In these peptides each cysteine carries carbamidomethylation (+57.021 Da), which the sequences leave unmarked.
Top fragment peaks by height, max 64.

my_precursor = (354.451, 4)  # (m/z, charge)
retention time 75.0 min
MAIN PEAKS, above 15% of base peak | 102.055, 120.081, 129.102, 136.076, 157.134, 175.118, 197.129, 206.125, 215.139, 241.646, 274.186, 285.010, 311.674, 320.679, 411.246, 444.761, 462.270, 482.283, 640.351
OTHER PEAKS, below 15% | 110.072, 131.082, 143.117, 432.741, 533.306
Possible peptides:
1. KLGYAEIGTAHVR, 99%
Modified residues: none
Theoretical neutral mass: 1413.7728 Da
Bonds covered: 7 of 12
From protein: Endolytic peptidoglycan transglycosylase RlpA (rlpA, Q88DM1)
Residues: 176-188
Neutral mass: 1413.775 Da
Residues the ladder does not order: K1-Y4, E6-I7, G8-T9
What each peak is: 102.055 -> E immonium | 110.072 -> H immonium | 136.076 -> Y immonium | 175.118 -> y1 | 206.125 -> y3²⁺ | 241.646 -> y4²⁺ | 274.186 -> y2 | 311.674 -> y6-H2O²⁺ | 320.679 -> y6²⁺ | 411.246 -> y3 | 432.741 -> y8-H2O²⁺ | 462.270 -> b4 | 482.283 -> y4 | 533.306 -> b5 | 640.351 -> y6

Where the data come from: The sample is from Pseudomonas putida KT2440. Protein cleavage by trypsin. The peptides were measured on LTQ Orbitrap XL.